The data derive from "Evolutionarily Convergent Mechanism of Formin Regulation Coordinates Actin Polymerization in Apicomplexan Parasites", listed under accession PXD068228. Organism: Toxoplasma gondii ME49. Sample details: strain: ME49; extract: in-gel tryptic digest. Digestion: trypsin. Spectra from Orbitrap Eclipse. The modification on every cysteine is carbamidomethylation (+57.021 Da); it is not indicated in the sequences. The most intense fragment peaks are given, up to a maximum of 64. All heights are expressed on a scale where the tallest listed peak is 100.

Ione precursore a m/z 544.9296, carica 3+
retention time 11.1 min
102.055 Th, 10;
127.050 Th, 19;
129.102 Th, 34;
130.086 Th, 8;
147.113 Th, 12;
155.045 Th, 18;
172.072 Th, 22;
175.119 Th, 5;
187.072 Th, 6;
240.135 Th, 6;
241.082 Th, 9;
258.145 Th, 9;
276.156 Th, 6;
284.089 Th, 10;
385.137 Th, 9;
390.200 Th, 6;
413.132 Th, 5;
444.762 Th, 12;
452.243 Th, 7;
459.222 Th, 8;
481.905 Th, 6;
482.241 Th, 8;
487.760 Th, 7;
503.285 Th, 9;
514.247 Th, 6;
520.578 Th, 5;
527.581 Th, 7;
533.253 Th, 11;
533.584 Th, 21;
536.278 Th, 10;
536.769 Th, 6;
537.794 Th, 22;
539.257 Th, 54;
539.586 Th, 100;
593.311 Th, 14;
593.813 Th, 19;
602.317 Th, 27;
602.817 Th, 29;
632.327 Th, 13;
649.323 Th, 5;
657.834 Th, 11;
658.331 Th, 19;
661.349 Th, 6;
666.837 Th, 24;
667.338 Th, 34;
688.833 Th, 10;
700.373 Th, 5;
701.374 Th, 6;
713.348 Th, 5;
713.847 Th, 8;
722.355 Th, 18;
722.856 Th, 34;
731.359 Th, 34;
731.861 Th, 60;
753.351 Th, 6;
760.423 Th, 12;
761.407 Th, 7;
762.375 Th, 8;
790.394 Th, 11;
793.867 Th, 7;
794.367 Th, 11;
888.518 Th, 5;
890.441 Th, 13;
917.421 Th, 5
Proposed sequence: GNEEEGEKKELNEK (prob. 0.99)
Formula: C66H109N19O29; Calculated monoisotopic mass: 1631.7639 Da; Precursor error: +1.9 ppm; Intensity explained: 69%; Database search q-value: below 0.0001; Source protein: Regulator of chromosome condensation RCC1 (TGME49_213900, A0A125YSM6); Location: 64-77
Peak annotations:
102.055  imm(E)
129.102  y1-H2O
130.086  y1-NH3
147.113  y1
155.045  b2-NH3
172.072  b2
187.072  internal-EG
258.145  y2-H2O
276.156  y2
284.089  b3-NH3
390.200  y3
413.132  b4-NH3
444.762  y7^2
503.285  y4
537.794  y9^2
539.257  p-NH3^3
539.586  p-NH3^3+i
593.311  y10-H2O^2
593.813  y10-H2O^2+i
602.317  y10^2
602.817  y10^2+i
632.327  y5
657.834  y11-H2O^2
658.331  y11-NH3^2
666.837  y11^2
667.338  y11^2+i
722.355  y12-H2O^2
731.359  y12^2
731.861  y12^2+i
760.423  y6
888.518  y7